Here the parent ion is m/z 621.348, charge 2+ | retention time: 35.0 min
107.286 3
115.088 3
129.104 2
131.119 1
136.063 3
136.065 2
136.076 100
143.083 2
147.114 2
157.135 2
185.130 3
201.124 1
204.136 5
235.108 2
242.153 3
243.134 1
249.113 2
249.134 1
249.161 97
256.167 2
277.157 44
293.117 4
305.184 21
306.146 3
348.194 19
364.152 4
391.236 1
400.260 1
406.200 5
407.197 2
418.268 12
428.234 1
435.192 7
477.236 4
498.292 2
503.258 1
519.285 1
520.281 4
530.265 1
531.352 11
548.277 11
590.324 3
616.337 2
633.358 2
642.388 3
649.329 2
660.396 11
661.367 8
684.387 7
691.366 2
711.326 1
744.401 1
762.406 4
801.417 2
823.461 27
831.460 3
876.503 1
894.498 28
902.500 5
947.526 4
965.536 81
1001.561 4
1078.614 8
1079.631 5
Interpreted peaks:
y(1)	147.114
y(2)	204.136
y(3)	305.184
y(4)	418.268
y(5)	531.352
y(6)	660.396
y(7)	823.461
y(8)	894.498
y(9)	965.536
y(10)	1078.614
b(2)	277.157
b(3)	348.194
y(1)-H2O	129.104
y(4)-H2O	400.260
y(6)-H2O	642.388
y(9)-H2O	947.526
a(2)	249.161
int(AA-CO)	115.088
int(AA)	143.083
int(LA-CO)	157.135
int(LA)	185.130
int(AY)	235.108
int(EL)	243.134
int(LAA)	256.167
int(YE)	293.117
int(AAY)	306.146
int(AYE)	364.152
int(YEL)	406.200
int(AAYE)	435.192
int(AYEL)	477.236
int(YELL)	519.285
imm Y	136.076
Candidate sequences:
1. YLAAYELLTGK [confident, 99%]
Modifications: none; Chemical formula: C59H92N12O17; Backbone bonds with an ion: 10 of 10; Protein match: Phosphoribosylaminoimidazole-succinocarboxamide synthase (purC, A0A4P6HLR6); Measured neutral mass: 1240.681 Da
Apparently also in the isolation window: LQVAFPMPALR [z=2] - b(2) 242.153, y(6) 684.387, y(7) 831.460, y(8) 902.500, y(9) 1001.561

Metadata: Recorded for this sample: material: cells; genotype: wild type; treatment: electron donor: ethanol; dose: 20 mM; medium: sulfate basal medium with cobalt and vitamin B12; time: mid-exponential phase. The peptides come from proteins digested with trypsin. Precursors were fragmented using HCD; instrument: Orbitrap Exploris 480.